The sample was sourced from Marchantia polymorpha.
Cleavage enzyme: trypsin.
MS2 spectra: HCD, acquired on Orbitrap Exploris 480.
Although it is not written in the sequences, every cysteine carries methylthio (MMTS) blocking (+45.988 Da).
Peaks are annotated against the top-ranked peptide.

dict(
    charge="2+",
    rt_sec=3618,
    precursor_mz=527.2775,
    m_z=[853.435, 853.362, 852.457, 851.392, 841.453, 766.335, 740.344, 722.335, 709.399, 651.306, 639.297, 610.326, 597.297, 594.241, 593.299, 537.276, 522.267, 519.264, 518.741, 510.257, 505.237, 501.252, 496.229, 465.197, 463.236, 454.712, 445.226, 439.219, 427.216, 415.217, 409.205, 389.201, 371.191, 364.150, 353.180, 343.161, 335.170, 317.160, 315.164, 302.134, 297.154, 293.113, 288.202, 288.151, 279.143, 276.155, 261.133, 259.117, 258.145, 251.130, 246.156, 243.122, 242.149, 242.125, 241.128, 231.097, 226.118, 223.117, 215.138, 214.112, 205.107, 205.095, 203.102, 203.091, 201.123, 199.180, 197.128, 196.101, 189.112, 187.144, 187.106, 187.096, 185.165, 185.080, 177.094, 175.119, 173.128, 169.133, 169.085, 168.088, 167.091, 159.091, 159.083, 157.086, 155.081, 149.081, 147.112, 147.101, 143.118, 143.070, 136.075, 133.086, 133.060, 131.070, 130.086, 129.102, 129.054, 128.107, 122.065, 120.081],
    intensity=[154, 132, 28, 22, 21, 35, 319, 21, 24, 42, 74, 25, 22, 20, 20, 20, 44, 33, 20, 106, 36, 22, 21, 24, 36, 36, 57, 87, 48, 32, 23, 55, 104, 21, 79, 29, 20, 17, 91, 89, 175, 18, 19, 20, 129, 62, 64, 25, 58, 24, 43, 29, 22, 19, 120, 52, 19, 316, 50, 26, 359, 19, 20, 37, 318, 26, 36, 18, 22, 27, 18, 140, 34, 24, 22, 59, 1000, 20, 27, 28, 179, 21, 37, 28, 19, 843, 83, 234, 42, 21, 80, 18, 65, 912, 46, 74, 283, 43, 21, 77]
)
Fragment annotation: 147.112 y1; 276.155 y2; 439.219 y3; 510.257 y4; 639.297 y5; 740.344 y6; 853.435 y7; 427.216 y7++; 201.123 b2; 129.102 y1-H2O; 130.086 y1-NH3; 258.145 y2-H2O; 722.335 y6-H2O; 173.128 a2; 302.134 int TEA; 364.150 int EAY; 415.217 int ITEA; 465.197 int TEAY; 136.075 immonium Y
Putative IDs:
  SLITEAYEK: near certain, 99%
Modifications: none
Explained intensity: 31%
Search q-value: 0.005
Protein: CCR4-NOT transcription complex subunit 1-like (AXG93_4421s1330, A0A176WFJ4)
Protein positions: 1164-1172
Organism: Marchantia polymorpha
Neutral mass: 1052.540 Da